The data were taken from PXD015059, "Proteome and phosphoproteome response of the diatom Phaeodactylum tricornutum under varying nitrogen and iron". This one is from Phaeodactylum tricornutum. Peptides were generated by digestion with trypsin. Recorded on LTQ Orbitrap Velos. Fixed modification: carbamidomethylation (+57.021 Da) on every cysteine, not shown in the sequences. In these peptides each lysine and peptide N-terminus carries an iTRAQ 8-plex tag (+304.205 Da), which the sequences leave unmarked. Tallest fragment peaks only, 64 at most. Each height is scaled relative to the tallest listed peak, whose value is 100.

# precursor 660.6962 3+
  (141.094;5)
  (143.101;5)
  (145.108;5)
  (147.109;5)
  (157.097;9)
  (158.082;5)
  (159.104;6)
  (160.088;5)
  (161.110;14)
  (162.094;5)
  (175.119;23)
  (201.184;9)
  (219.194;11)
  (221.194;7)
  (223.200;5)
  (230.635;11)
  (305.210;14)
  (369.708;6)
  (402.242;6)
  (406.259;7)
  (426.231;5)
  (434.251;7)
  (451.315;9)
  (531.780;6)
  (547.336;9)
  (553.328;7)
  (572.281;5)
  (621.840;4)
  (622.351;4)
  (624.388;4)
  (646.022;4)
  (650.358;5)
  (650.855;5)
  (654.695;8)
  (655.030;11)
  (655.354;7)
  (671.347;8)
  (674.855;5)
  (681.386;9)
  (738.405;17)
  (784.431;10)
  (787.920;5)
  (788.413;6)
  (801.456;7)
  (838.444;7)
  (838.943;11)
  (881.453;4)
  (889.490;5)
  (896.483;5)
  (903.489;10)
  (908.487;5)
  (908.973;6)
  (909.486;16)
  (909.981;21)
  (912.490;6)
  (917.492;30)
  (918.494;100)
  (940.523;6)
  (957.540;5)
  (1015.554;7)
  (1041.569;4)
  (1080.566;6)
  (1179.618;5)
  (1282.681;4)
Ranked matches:
#1 TFQGP[Oxidation]ATGVIVERER	leaning, 75%
Identified fragments: y1 = 175.119 | y3 2+ = 230.635 | y6 = 801.456 | y8 = 957.540 | y11 2+ = 621.840 | y12 2+ = 650.358 | y14 2+ = 787.920 | b1 = 406.259 | b2 = 553.328 | b3 = 681.386 | b4 = 738.405 | b8 = 1080.566 | b9 = 1179.618 | b14 2+ = 903.489 | y4-NH3 = 572.281 | y5-NH3 = 671.347 | y6-NH3 = 784.431 | y8-NH3 = 940.523 | y9-NH3 = 1041.569 | y12-NH3 = 1282.681 | parent-H2O 3+ = 654.695 | parent-NH3 3+ = 655.030 | whole tag = 305.210 | y12 2+ iso1 = 650.855